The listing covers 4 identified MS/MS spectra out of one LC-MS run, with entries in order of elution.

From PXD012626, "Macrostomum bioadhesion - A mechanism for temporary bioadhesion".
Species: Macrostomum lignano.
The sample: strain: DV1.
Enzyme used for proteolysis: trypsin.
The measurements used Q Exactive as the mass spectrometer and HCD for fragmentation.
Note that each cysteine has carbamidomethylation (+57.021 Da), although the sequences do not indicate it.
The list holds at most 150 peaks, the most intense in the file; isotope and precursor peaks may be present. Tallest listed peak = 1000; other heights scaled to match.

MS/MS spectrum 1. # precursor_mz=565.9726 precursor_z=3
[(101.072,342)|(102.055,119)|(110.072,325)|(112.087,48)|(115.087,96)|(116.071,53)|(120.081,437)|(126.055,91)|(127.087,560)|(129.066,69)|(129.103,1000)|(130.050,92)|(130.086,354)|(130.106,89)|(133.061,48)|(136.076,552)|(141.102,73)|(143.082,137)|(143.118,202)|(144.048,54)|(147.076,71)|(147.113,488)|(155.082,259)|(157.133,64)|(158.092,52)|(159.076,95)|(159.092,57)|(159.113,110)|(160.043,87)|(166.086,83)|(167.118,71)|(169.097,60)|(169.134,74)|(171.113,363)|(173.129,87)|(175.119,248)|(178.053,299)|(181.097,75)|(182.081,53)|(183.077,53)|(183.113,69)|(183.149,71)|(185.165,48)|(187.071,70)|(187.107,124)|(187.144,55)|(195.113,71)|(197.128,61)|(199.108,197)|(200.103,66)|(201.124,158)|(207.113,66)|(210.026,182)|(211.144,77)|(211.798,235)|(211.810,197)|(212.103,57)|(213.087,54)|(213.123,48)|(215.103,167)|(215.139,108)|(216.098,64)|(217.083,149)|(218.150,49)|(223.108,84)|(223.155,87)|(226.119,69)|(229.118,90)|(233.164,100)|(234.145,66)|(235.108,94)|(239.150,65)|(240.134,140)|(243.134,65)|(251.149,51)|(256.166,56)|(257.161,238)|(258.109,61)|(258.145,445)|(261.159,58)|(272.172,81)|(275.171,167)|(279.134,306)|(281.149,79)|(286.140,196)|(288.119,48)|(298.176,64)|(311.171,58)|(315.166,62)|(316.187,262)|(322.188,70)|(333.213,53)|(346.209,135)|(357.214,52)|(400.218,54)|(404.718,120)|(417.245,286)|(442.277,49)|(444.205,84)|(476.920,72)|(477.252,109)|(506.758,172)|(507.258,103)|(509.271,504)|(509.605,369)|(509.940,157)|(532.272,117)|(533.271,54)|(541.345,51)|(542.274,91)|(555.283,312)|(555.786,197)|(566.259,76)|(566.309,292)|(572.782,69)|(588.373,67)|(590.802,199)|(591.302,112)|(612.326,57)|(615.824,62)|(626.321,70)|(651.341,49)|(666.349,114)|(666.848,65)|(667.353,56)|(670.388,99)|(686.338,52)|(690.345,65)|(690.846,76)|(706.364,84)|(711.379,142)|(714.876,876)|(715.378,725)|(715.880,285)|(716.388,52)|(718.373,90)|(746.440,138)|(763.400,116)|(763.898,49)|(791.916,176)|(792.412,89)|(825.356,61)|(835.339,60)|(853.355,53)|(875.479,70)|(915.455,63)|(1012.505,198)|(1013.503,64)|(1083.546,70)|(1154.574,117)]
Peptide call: LGPPTQRLDSVDAAQK
Reliability: 99%
PTMs: none; Formula: C72H122N22O25; Precursor mass error: +0.5 ppm; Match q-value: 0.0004; Neutral mass: 1694.896 Da
Peak annotations:
147.113	y1
275.171	y2
346.209	y3
417.245	y4
532.272	y5
718.373	y7
615.824	y11^2
666.349	y12^2
714.876	y13^2
476.920	y13^3
763.400	y14^2
509.271	y14^3
791.916	y15^2
171.113	b2
711.379	b14^2
129.103	y1-H2O
130.086	y1-NH3
257.161	y2-H2O
258.145	y2-NH3
400.218	y4-NH3
706.364	y13-NH3^2
143.118	a2
258.109	DAA internal
286.140	VDA internal
101.072	Imm-Q
112.087	Imm-R-NH3
130.106	y1-H2O+i
477.252	y13^3+i
509.605	y14^3+i
509.940	y14^3+2i
533.271	y5+i
666.848	y12^2+i
667.353	y12^2+2i
715.378	y13^2+i
715.880	y13^2+2i
716.388	y13^2+3i
763.898	y14^2+i
792.412	y15^2+i

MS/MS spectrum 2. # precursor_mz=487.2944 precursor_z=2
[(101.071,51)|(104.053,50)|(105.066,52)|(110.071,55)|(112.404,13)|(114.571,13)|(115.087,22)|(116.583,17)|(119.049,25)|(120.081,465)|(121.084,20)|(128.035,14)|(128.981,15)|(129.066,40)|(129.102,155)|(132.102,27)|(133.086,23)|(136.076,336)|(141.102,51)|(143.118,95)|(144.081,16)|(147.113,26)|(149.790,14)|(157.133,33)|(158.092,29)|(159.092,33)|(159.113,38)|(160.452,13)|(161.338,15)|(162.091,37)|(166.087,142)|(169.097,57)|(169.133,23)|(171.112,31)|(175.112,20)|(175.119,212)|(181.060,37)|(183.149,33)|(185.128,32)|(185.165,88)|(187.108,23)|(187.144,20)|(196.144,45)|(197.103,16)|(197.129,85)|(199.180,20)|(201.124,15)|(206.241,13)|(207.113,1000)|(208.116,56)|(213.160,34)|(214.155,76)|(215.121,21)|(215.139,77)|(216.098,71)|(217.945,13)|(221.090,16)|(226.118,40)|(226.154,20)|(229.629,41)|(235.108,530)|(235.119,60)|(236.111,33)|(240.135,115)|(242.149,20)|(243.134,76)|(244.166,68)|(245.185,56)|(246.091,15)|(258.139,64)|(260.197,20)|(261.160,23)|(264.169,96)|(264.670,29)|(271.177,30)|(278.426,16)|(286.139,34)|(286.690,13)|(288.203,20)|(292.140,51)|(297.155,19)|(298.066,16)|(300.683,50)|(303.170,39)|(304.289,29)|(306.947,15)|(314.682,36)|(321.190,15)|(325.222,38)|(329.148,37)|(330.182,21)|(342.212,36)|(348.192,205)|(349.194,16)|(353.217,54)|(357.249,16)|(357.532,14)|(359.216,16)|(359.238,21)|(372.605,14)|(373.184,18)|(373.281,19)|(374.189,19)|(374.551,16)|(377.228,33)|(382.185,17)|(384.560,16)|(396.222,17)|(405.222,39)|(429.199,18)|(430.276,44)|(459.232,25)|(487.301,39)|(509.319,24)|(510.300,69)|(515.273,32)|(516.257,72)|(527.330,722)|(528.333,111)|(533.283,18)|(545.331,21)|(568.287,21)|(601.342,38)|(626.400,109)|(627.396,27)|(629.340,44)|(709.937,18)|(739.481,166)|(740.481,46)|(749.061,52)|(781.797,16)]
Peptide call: SFLVPAALR
Reliability: 99%
PTMs: none; Formula: C46H76N12O11; Precursor mass error: -1.4 ppm; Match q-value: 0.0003; Neutral mass: 972.574 Da
Peak annotations:
175.119	y1
288.203	y2
359.238	y3
430.276	y4
527.330	y5
264.169	y5^2
626.400	y6
739.481	y7
235.108	b2
348.192	b3
158.092	y1-NH3
271.177	y2-NH3
342.212	y3-NH3
510.300	y5-NH3
330.182	b3-H2O
207.113	a2
141.102	PA-CO internal
157.133	AL-CO internal
169.097	PA internal
169.133	VP-CO internal
185.128	AL internal
185.165	LV-CO internal
197.129	VP internal
213.160	LV internal
240.135	PAA internal
261.160	FL internal
353.217	PAAL internal
120.081	Imm-F
121.084	Imm-F+i
208.116	a2+i
236.111	b2+i
264.670	y5^2+i
349.194	b3+i
528.333	y5+i
740.481	y7+i

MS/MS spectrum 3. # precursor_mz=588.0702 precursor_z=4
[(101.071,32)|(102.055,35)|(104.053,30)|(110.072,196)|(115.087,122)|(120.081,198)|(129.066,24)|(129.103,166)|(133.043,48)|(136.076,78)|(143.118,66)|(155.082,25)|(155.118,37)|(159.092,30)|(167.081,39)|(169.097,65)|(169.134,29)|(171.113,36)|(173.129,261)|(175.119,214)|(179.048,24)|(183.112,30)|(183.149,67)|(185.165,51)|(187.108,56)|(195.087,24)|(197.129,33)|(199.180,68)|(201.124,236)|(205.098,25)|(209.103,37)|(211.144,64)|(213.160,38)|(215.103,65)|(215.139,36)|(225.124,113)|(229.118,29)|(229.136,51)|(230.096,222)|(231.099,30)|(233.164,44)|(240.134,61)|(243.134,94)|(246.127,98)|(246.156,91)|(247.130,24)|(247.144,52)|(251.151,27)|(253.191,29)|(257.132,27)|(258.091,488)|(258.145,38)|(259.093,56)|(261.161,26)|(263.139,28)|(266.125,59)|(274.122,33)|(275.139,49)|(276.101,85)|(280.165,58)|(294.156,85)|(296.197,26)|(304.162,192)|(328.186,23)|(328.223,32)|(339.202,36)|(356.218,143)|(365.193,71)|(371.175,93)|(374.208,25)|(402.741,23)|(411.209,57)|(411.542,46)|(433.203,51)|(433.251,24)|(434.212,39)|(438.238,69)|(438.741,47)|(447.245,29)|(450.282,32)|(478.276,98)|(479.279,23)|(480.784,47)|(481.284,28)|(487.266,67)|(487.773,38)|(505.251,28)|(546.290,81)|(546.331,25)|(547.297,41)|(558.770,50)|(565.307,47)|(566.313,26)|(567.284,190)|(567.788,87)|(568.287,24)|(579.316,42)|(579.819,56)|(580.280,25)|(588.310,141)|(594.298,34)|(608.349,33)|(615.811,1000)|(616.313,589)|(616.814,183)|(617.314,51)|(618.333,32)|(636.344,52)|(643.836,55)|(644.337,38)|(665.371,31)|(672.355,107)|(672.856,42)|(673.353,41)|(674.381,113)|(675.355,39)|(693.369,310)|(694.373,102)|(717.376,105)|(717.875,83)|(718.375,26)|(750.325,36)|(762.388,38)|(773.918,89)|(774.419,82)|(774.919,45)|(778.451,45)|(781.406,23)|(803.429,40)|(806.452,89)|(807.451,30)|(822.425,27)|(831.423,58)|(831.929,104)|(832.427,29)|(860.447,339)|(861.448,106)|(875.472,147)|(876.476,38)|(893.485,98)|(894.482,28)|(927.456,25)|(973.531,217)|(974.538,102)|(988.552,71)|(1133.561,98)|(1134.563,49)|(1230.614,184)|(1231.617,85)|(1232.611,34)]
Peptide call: VGHALSAGLSLIPCIGEKLEER
Reliability: 99%
PTMs: only the fixed ones; Formula: C102H173N29O32S; Precursor mass error: -0.2 ppm; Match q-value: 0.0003; Neutral mass: 2348.252 Da
Peak annotations:
175.119	y1
304.162	y2
433.203	y3
546.290	y4
674.381	y5
803.429	y6
860.447	y7
973.531	y8
487.266	y8^2
1133.561	y9
567.284	y9^2
1230.614	y10
615.811	y10^2
672.355	y11^2
294.156	b3
365.193	b4
478.276	b5
565.307	b6
636.344	b7
693.369	b8
806.452	b9
893.485	b10
447.245	b10^2
773.918	b16^2
558.770	y9-NH3^2
618.333	b7-H2O
675.355	b8-H2O
875.472	b10-H2O
438.238	b10-H2O^2
988.552	b11-H2O
129.103	a2
450.282	a5
608.349	a7
665.371	a8
101.071	AG-CO internal
129.066	AG internal
143.118	GL-CO internal
171.113	GL internal
173.129	LS-CO internal
183.112	LS-H2O internal
183.149	IP-CO internal
195.087	GH internal
201.124	LS internal
209.103	HA internal
211.144	IP internal
215.139	LE-CO internal
225.124	LE-H2O internal
230.096	PC-CO internal
231.099	EE-CO internal
240.134	EK-H2O internal
243.134	LE internal
246.127	CI-CO internal
258.091	PC internal
258.145	EK internal
259.093	EE internal
266.125	GHA internal
274.122	CI internal
371.175	IPC internal
102.055	Imm-E
110.072	Imm-H
133.043	Imm-C(cam)
247.130	CI-CO internal+i
438.741	b10-H2O^2+i
479.279	b5+i
547.297	y4+i
566.313	b6+i
567.788	y9^2+i
568.287	y9^2+2i
616.313	y10^2+i
616.814	y10^2+2i
617.314	y10^2+3i
672.856	y11^2+i
673.353	y11^2+2i
694.373	b8+i
774.419	b16^2+i
774.919	b16^2+2i
807.451	b9+i
861.448	y7+i
876.476	b10-H2O+i
894.482	b10+i
974.538	y8+i
1134.563	y9+i
1231.617	y10+i
1232.611	y10+2i

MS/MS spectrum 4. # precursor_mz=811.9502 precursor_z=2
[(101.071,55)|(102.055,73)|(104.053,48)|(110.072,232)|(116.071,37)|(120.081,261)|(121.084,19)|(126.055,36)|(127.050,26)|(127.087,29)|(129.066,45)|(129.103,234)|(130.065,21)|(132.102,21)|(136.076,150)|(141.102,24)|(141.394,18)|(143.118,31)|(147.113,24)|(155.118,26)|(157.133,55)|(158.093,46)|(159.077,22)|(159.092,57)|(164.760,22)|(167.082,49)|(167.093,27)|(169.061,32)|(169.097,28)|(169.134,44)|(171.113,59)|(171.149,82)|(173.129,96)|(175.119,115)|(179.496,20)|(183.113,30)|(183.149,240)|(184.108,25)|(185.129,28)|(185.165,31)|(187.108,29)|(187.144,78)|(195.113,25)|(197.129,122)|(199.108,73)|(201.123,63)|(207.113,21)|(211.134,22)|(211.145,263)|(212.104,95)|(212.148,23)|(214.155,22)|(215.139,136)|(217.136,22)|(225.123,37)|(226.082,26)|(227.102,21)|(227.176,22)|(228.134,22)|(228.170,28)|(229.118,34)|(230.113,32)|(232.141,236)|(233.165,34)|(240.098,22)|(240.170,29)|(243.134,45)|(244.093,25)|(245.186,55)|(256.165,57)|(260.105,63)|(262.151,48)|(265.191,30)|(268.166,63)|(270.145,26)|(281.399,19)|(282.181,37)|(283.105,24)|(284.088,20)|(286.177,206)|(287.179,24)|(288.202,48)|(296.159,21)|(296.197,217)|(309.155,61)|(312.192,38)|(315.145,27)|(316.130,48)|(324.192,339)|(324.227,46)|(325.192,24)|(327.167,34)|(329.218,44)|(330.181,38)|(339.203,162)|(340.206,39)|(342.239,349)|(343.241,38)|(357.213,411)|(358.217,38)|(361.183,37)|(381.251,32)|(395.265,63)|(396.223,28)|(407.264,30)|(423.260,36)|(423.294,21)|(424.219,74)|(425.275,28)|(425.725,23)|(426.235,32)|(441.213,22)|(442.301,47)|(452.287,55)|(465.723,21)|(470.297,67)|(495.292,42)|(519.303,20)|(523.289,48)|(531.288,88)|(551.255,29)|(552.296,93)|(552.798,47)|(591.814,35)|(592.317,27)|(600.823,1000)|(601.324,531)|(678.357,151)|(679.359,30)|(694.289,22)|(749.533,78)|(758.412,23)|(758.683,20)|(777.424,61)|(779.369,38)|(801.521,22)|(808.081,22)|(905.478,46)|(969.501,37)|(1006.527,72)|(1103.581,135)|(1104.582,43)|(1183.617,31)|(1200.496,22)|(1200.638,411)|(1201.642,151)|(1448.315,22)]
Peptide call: (pyro)-QLVVPPTQVFGLEGR
Reliability: 99%
PTMs: cyclisation to pyroglutamate on the N-terminus; Formula: C75H119N19O21; Precursor mass error: +1.9 ppm; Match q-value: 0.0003; Neutral mass: 1621.886 Da
Peak annotations:
175.119	y1
232.141	y2
361.183	y3
531.288	y5
678.357	y6
777.424	y7
905.478	y8
1006.527	y9
1103.581	y10
552.296	y10^2
1200.638	y11
600.823	y11^2
225.123	b2
324.192	b3
423.260	b4
158.093	y1-NH3
1183.617	y11-NH3
591.814	y11-H2O^2
207.113	b2-H2O
197.129	a2
296.197	a3
395.265	a4
296.159	PPT internal
309.155	PTQ-H2O internal
327.167	PTQ internal
424.219	PPTQ internal
426.235	PTQV internal
523.289	PPTQV internal
101.071	Imm-Q
102.055	Imm-E
120.081	Imm-F
121.084	Imm-F+i
325.192	b3+i
552.798	y10^2+i
592.317	y11-H2O^2+i
601.324	y11^2+i
679.359	y6+i
1104.582	y10+i
1201.642	y11+i